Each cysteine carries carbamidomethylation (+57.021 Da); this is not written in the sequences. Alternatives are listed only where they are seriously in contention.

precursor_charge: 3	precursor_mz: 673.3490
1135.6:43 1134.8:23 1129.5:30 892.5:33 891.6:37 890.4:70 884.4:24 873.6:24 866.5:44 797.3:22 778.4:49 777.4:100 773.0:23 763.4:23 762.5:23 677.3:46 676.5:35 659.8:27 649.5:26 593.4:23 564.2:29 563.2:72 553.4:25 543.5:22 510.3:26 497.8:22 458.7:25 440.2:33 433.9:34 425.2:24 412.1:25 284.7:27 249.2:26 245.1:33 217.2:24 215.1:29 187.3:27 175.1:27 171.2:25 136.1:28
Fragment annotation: {"175.1": "y1 +R", "563.2": "y5", "676.5": "y6 +I", "777.4": "y7 +T", "890.4": "y8 +L", "1134.8": "y10 +PF", "440.2": "b3 +[+26.0157]-IHY", "797.3": "b6 +ENN", "884.4": "b7 +S", "510.3": "y9-H2O++", "249.2": "a2", "412.1": "a3", "136.1": "imm Y", "564.2": "y5 13C", "778.4": "y7 13C", "891.6": "y8 13C"}
Matches:
1) [+26.0157]-IHYENNSPFLTISSITR [0.85]
Modifications: an acetaldehyde adduct on the N-terminus | Calculated monoisotopic mass: 2017.0269 Da | Intensity explained: 48% | Cleavages seen: 8 of 16 | Organism: Danio rerio | Precursor neutral mass: 2017.025 Da

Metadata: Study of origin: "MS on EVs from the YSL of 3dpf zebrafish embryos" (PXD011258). The origin of the sample is Danio rerio. Embryos dissociated with collagenase I; exosomes isolated from supernatant by ultracentrifugation; GFP-trap enrichment; nanoLC C18 100 min gradient on Orbitrap Fusion, HCD with ion trap MS2. Conditions of this sample: material: extracellular vesicles. Peptides were produced with trypsin as the protease. Fragmentation by HCD; spectra measured on LTQ Orbitrap. The fragment scans are low resolution (about ±0.5 m/z).